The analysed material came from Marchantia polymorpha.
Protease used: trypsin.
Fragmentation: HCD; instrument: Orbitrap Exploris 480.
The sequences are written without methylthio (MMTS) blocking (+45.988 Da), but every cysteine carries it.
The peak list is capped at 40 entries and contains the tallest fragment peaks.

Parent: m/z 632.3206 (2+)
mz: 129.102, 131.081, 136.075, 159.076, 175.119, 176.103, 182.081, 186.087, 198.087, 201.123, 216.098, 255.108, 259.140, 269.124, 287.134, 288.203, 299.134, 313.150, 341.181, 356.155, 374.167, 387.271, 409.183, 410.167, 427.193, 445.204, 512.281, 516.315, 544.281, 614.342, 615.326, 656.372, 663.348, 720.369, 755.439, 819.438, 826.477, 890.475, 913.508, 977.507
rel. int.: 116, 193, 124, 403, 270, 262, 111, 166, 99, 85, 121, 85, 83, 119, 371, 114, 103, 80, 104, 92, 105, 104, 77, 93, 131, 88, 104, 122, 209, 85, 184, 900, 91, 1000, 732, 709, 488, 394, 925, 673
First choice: TGQSAVGM(+15.99)EVLR [almost certain]
Mods: oxidation on M8
Chemical formula: C51H90N16O19S
Theoretical neutral mass: 1262.6289 Da
Precursor error: -1.8 ppm
Explained intensity: 82%
Cleavages seen: 10 of 11
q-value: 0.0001
Stretches of unproven order: T1-G2
Fragment assignments: 131.081 a2, 159.076 b2, 175.119 y1, 186.087 internal-GQ, 198.087 internal-QS-H2O, 216.098 internal-QS, 259.140 a3, 269.124 b3-H2O, 287.134 b3, 288.203 y2, 356.155 b4-H2O, 374.167 b4, 387.271 y3, 427.193 b5-H2O, 445.204 b5, 516.315 y4, 656.372 y6-CH4SO, 663.348 y5, 720.369 y6, 755.439 y7-CH4SO, 819.438 y7, 826.477 y8-CH4SO, 890.475 y8, 913.508 y9-CH4SO, 977.507 y9